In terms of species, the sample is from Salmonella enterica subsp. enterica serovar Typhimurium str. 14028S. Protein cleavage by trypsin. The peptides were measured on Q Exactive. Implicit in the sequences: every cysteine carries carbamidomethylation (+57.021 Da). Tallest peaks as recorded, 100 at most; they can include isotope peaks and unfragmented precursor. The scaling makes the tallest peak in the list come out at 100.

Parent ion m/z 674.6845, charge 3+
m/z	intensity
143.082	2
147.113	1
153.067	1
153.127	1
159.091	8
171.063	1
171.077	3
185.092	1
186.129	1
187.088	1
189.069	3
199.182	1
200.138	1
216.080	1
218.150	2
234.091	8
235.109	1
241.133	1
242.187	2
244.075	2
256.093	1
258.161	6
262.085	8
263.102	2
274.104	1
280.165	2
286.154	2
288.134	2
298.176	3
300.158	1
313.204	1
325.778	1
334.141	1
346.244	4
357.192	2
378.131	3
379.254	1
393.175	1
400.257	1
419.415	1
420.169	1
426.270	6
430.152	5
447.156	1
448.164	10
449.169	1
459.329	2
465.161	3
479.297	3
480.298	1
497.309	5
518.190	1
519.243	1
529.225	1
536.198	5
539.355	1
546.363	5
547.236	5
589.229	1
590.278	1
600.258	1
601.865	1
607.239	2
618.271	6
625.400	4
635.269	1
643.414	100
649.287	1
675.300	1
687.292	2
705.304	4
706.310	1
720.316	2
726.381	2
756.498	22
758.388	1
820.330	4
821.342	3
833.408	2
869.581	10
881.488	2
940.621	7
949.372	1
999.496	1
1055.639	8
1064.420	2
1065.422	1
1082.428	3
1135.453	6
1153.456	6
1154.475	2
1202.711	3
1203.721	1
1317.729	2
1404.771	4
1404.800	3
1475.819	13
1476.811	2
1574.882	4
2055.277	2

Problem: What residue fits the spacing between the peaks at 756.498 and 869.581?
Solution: Delta = 113.083; match: leucine or isoleucine (L/I) (residue mass 113.084).

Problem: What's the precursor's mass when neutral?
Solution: Taking the proton mass 1.00728 off the m/z and then multiplying by 3 gives 2021.032 Da.

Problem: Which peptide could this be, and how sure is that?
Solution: CTWVASDFDALIPSLKAK
How sure: 99%

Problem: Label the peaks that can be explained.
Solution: {"147.11": "y_1", "159.09": "Imm-W", "185.09": "internal-PS", "200.14": "y_2-H2O", "218.15": "y_2", "234.09": "a_2", "235.11": "internal-DF-CO", "242.19": "internal-LK", "244.08": "b_2-H2O", "256.09": "internal-ASD-H2O", "258.16": "internal-WV-CO", "262.09": "b_2", "263.10": "internal-DF", "274.10": "internal-ASD", "280.17": "internal-IPS-H2O", "286.15": "internal-WV", "288.13": "internal-TW", "298.18": "internal-IPS", "313.20": "y_6-H2O^2", "334.14": "internal-FDA", "346.24": "y_3", "357.19": "internal-WVA", "378.13": "internal-DFD", "400.26": "internal-SLKA", "420.17": "a_3", "426.27": "internal-PSLK", "430.15": "b_3-H2O", "448.16": "b_3", "449.17": "internal-DFDA", "459.33": "y_4", "465.16": "internal-SDFD", "497.31": "internal-PSLKA", "529.23": "b_4-H2O", "546.36": "y_5", "547.24": "b_4", "590.28": "a_5", "600.26": "b_5-H2O", "601.87": "y_11^2", "618.27": "b_5", "625.40": "y_6-H2O", "643.41": "y_6", "687.29": "b_6-H2O", "705.30": "b_6", "706.31": "b_6 M+1", "756.50": "y_7", "820.33": "b_7", "869.58": "y_8", "940.62": "y_9", "1055.64": "y_10", "1064.42": "b_9-H2O", "1065.42": "b_9-H2O M+1", "1082.43": "b_9", "1135.45": "b_10-H2O", "1153.46": "b_10", "1202.71": "y_11", "1203.72": "y_11 M+1", "1317.73": "y_12", "1404.77": "y_13", "1475.82": "y_14", "1476.81": "y_14 M+1", "1574.88": "y_15"}